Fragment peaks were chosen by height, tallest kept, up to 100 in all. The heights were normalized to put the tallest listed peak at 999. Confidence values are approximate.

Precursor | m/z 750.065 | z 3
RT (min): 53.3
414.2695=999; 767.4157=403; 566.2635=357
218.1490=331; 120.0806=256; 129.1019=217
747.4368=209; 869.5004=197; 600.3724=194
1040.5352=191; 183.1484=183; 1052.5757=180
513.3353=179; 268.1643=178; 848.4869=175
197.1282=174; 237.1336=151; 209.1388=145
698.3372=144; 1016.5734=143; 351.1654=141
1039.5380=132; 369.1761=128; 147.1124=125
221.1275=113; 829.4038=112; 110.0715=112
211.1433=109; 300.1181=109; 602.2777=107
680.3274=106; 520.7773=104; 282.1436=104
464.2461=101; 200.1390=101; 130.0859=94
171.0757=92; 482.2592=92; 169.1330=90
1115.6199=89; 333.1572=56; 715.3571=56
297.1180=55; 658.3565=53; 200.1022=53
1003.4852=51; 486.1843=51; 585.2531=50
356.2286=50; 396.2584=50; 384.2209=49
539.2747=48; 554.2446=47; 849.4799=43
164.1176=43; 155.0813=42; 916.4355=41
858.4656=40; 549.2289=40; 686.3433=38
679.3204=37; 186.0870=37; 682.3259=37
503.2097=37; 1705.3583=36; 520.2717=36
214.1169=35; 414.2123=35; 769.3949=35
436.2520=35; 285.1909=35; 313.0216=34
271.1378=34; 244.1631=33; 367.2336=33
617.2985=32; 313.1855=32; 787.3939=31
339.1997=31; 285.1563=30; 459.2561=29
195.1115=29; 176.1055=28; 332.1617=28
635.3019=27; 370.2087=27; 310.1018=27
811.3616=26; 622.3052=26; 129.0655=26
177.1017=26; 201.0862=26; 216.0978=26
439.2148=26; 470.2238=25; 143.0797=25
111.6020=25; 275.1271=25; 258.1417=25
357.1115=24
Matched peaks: y1 (147.11); y2 (218.15); y4 (414.27); y5 (513.34); y6 (600.37); y7 (747.44); y8 (848.49); y10 (1052.58); y15++ (767.42); b5 (503.21); b6 (602.28); b7 (715.36); y1-H2O (129.10); y1-NH3 (130.09); y2-H2O (200.14); y4-H2O (396.26); b2-H2O (171.08); b3-H2O (300.12); b5-NH3 (486.18); b6-NH3 (585.25); b7-NH3 (698.34); int. VP-CO (169.13); int. LP-CO (183.15); int. AN (186.09); int. PP (195.11); int. VP (197.13); int. EA (201.09); int. LP (211.14); int. NV (214.12); int. SIG (258.14); int. PVA (268.16); int. PPS (282.14); int. ANV (285.16); int. VPVA (367.23); int. PPSS (369.18); int. PPSSI (482.26); imm(F) (120.08)
Best candidate: STEANVLPPSSIGFTFSVPVAK (confidence 0.99)
Modifications: none
Calculated mass: 2247.1787 Da
Cleavages seen: 11 of 21
From protein: Nuclear pore complex protein Nup153 (NUP153, P49790)
Residues: 534-555
Residues whose order the peaks leave open: S1-N5, P8-I12, G13-F14, P19-V20

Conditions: Taxon: Homo sapiens. enzyme=trypsin. Fragmentation method: HCD.